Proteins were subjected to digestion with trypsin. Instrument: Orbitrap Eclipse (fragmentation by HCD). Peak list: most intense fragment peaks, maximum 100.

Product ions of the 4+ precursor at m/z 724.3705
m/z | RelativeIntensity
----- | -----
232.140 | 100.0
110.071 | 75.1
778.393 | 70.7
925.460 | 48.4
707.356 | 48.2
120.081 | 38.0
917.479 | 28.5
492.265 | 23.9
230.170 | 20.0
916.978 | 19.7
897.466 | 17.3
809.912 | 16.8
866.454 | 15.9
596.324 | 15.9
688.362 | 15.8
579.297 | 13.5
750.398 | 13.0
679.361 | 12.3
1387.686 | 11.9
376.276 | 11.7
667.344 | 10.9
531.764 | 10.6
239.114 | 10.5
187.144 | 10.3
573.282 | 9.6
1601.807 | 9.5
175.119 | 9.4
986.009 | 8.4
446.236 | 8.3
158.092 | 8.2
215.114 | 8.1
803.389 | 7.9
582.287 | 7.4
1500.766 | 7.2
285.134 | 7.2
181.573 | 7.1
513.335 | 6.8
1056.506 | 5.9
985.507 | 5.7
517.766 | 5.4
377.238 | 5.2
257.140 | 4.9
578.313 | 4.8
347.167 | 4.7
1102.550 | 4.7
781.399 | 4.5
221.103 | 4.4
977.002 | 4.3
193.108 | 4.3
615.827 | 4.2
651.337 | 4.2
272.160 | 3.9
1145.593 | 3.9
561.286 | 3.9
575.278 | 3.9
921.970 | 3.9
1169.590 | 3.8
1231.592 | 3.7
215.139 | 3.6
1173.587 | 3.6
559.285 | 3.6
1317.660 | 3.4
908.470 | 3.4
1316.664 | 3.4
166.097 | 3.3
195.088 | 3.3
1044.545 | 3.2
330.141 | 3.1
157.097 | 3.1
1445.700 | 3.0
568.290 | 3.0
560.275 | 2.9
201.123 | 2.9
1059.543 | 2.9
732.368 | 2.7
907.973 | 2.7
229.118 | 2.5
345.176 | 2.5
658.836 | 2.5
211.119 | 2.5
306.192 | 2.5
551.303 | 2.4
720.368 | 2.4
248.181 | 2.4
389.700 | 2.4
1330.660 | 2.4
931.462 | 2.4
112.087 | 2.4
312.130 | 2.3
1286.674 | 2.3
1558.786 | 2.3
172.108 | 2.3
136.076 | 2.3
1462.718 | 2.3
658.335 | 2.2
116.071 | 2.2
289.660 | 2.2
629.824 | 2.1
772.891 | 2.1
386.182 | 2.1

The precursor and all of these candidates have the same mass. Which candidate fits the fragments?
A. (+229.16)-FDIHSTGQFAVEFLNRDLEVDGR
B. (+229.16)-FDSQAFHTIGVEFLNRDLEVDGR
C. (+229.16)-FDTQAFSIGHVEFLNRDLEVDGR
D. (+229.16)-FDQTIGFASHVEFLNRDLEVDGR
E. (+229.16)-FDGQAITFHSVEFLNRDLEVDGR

Result: B, (+229.16)-FDSQAFHTIGVEFLNRDLEVDGR. Matched b and y ions stand at 12 for A, 22 for B, 12 for C, 12 for D and 13 for E.

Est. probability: 99%
Interpreted peaks: 110.071 -> immonium H, 112.087 -> immonium R-NH3, 120.081 -> immonium F, 157.097 -> internal GV, 158.092 -> y1-NH3, 175.119 -> y1, 187.144 -> internal TI-CO, 201.123 -> internal VE-CO, 211.119 -> internal HT-CO, 215.114 -> y2-NH3, 215.139 -> internal TI, 221.103 -> internal HT-H2O, 229.118 -> internal VE, 230.170 -> whole tag, 232.140 -> y2, 239.114 -> internal HT, 257.140 -> internal FH-CO, 272.160 -> internal TIG, 285.134 -> internal FH, 330.141 -> y3-NH3, 347.167 -> y3, 377.238 -> b1, 386.182 -> internal FHT, 446.236 -> y4, 492.265 -> b2, 531.764 -> b7++, 551.303 -> a3, 561.286 -> b3-H2O, 573.282 -> b8-H2O++, 575.278 -> y5, 579.297 -> b3, 582.287 -> b8++, 629.824 -> b9-H2O++, 658.335 -> b10-H2O++, 658.836 -> b10-H2O++ 13C, 667.344 -> b10++, 679.361 -> a4, 688.362 -> y6, 707.356 -> b4, 750.398 -> a5, 778.393 -> b5, 781.399 -> b12++, 803.389 -> y7, 809.912 -> y14++, 866.454 -> y15++, 897.466 -> a6, 907.973 -> y16-H2O++, 908.470 -> y16-NH3++, 916.978 -> y16++, 917.479 -> y16++ 13C, 925.460 -> b6, 977.002 -> y17-NH3++, 985.507 -> y17++, 986.009 -> y17++ 13C, 1056.506 -> y9-NH3, 1169.590 -> y10-NH3, 1445.700 -> y12-NH3, 1462.718 -> y12